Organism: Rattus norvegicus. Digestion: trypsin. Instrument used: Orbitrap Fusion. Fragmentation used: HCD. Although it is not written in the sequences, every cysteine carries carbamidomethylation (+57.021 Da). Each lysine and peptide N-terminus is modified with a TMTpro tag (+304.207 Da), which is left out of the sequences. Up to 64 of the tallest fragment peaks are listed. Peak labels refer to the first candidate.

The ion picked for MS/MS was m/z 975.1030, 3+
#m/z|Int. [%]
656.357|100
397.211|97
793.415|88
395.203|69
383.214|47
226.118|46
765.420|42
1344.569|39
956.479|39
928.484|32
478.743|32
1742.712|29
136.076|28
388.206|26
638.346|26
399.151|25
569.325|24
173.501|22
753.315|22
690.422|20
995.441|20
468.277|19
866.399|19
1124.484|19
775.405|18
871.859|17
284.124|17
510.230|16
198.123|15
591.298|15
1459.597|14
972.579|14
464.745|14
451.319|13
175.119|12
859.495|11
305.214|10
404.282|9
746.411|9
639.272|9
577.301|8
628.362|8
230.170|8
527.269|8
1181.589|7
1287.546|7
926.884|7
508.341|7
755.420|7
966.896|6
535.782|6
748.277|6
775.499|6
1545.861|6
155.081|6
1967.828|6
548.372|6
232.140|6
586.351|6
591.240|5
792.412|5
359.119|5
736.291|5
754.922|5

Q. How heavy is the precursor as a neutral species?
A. By the relation M = (m/z − 1.00728) × 3, M is 2922.287 Da.

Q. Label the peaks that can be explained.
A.
175.119 y1 +R
232.140 y2 +G
395.203 y3 +Y
510.230 y4 +D
639.272 y5 +E
753.315 y6 +N
866.399 y7 +I
995.441 y8 +E
1124.484 y9 +E
1287.546 y10 +Y
1344.569 y11 +G
1459.597 y12 +D
1742.712 y15 +PGE
871.859 y15²⁺
1967.828 y17 +PQ
468.277 b1 +Y
569.325 b2 +T
656.357 b3 +S
793.415 b4 +H
397.211 b4²⁺
956.479 b5 +Y
478.743 b5²⁺
527.269 b6²⁺ +P
1181.589 b7 +Q
591.298 b7²⁺
736.291 y6-NH3
926.884 y16-H2O²⁺
638.346 b3-H2O
775.405 b4-H2O
388.206 b4-H2O²⁺
628.362 a3
765.420 a4
928.484 a5
155.081 PG internal
198.123 PQ-CO internal
226.118 PQ internal
284.124 PGE internal
359.119 NED internal
399.151 PGED internal
136.076 Imm-Y
305.214 tag ion

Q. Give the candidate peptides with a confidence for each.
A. YTSHYPQPGEDGYEEINEDYGR (firm, 99%)

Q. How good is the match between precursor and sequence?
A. Computed m/z 975.1041, giving -1.1 ppm error.